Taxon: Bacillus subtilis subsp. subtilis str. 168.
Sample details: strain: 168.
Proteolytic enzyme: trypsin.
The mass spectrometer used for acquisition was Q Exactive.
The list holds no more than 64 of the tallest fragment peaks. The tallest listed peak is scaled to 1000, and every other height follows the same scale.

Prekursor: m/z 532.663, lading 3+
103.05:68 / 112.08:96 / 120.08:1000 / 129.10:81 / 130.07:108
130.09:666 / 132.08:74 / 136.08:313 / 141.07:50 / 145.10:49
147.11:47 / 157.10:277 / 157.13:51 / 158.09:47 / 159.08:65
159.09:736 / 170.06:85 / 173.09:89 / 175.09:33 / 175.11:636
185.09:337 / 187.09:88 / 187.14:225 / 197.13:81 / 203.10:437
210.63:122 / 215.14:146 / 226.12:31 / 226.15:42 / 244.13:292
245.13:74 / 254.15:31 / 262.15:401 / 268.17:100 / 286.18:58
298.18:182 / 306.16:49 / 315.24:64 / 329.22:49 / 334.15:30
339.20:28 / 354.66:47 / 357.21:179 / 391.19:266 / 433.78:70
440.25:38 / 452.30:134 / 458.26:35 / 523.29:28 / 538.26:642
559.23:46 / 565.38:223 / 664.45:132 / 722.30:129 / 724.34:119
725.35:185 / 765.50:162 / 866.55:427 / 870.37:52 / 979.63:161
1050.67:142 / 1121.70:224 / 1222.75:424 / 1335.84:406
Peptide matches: unassigned